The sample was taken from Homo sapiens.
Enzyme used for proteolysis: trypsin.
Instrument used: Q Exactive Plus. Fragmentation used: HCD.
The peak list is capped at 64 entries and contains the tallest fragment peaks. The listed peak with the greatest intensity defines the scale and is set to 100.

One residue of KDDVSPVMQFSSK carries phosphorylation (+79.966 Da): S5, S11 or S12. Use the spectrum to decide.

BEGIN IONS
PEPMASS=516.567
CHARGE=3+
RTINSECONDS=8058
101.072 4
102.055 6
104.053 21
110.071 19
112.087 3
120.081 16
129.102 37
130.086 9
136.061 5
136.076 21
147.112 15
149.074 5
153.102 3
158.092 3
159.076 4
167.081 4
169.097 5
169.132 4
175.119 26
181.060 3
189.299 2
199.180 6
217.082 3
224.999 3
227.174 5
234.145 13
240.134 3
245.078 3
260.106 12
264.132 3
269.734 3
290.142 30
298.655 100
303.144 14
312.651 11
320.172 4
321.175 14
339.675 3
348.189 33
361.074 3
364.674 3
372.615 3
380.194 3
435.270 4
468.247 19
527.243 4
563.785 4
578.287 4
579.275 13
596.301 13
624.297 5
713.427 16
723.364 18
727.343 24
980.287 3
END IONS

S5 bears the modification, and the peptide is KDDVS[Phospho]PVMQFSSK. Compatible with y5++ at 298.655, y4 at 468.247 and y6 at 727.343: S5. Not compatible: S11. Compatible with y5++ at 298.655, y4 at 468.247 and y6 at 727.343: S5. Not compatible: S12.

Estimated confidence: near certain, 99%
Assignments:
101.072 immonium Q
104.053 immonium M
120.081 immonium F
129.102 y1-H2O
130.086 y1-NH3
147.112 y1
234.145 y2
260.106 int. MQ
290.142 y5-NH3++
298.655 y5++
312.651 b6-H3PO4++
321.175 y3
468.247 y4
527.243 b5-H3PO4
578.287 y5-H2O
579.275 y5-NH3
596.301 y5
624.297 b6-H3PO4
723.364 b7-H3PO4
727.343 y6